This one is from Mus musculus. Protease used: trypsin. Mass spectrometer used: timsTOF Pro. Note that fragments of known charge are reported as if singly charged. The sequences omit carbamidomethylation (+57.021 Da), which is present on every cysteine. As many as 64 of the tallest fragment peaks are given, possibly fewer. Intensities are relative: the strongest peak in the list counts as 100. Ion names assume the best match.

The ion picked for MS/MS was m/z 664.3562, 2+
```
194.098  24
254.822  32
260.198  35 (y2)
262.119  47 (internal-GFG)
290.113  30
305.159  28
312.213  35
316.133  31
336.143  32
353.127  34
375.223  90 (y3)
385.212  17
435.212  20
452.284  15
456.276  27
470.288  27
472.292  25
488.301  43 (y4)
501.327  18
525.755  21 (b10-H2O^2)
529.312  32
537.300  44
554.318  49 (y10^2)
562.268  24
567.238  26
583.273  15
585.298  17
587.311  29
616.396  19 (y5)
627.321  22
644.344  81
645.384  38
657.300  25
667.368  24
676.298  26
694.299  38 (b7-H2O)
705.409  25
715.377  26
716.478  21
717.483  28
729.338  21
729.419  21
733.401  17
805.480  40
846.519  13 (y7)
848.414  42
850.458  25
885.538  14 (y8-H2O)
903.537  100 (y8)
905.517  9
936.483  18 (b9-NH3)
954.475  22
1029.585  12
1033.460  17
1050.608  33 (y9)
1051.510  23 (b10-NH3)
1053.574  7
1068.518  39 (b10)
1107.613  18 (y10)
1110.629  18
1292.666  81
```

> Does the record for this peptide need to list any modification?
No reportable modification.

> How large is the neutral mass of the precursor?
That works out to 1326.698 Da: (m/z − 1.00728) × 2.

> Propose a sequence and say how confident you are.
GYGFGMVKIDLK
Reliability: very strong

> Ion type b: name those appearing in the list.
b10.

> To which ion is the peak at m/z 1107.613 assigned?
The signal at m/z 1107.613 corresponds to y10, namely the last 10 residues (GFGMVKIDLK), charge 1+.

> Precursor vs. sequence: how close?
theoretical_mz=664.3576; error=-2.1 ppm.

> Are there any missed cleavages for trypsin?
1, located after K8.